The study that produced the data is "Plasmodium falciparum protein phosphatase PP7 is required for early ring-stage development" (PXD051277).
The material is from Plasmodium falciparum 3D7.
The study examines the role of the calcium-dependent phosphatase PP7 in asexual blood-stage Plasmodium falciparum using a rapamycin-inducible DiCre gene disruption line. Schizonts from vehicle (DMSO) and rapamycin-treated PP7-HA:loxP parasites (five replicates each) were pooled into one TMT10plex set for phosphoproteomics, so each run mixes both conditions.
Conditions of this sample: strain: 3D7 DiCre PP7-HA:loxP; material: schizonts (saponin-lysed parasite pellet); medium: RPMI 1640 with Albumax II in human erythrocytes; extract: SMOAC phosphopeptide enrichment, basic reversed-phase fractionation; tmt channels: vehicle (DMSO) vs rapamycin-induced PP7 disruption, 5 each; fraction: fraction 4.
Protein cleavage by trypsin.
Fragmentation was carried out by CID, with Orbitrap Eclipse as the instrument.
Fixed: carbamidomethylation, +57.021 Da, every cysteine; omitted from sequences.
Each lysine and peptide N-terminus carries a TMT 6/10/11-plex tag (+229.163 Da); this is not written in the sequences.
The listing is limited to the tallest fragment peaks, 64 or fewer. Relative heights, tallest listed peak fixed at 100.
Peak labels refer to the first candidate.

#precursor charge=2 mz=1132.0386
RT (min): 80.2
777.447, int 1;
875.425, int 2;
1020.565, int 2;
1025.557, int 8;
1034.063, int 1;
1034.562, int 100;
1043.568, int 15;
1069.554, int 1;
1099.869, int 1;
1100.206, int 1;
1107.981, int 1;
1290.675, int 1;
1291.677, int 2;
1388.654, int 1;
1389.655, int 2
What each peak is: 777.45 y5-H3PO4, 875.43 y5, 1290.68 b7-H3PO4, 1388.65 b7, 1389.66 b7 M+1
Candidates, best first: {"S(ph)FENEKDS(ph)FANK": "tentative"}